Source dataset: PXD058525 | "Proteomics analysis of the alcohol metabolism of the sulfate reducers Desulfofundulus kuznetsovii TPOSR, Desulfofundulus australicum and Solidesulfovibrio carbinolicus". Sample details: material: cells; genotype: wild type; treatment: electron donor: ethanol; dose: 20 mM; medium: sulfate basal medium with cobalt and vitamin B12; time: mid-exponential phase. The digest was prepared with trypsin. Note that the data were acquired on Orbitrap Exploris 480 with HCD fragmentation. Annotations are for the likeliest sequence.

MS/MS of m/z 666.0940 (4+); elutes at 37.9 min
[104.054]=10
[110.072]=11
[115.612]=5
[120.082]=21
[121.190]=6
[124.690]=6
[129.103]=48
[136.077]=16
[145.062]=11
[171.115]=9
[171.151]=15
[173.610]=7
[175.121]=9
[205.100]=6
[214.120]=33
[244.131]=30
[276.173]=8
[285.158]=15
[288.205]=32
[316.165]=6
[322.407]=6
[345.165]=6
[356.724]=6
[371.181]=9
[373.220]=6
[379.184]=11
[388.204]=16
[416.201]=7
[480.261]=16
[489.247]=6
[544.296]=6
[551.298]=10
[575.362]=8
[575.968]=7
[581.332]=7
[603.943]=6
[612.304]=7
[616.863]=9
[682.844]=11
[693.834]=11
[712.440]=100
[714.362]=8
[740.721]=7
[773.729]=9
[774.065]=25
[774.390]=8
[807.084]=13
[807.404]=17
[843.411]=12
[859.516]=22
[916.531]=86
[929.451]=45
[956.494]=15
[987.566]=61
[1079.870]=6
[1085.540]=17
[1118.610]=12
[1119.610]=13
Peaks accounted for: y1 +R = 175.121, y2 +T = 276.173, y4 +GF = 480.261, y5 +A = 551.298, y6 +Y = 714.362, y7 +E = 843.411, y8 +I = 956.494, y9 +E = 1085.540, y15^2 = 929.451, y19^3 = 773.729, b2 +SG = 145.062, b3 +V = 244.131, imm H = 110.072, imm F = 120.082, imm Y = 136.077
Ranking:
- SGVVVSFKPFLDYHEIEYAGFTR, 0.99
PTMs: none
Formula: C126H181N29O35
Bond coverage: 12 of 22
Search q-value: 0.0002
Stretches of unproven order: S1-G2, V5-K8, P9-H14, G20-F21
Likely co-fragmented peptide: GGVMAGFPLVDIR [z=2] - b3 = 214.120, y2 = 288.205, b4 = 345.165, b5 = 416.201, y6 = 712.440, y7 = 859.516, y8 = 916.531, y9 = 987.566, y10 = 1118.610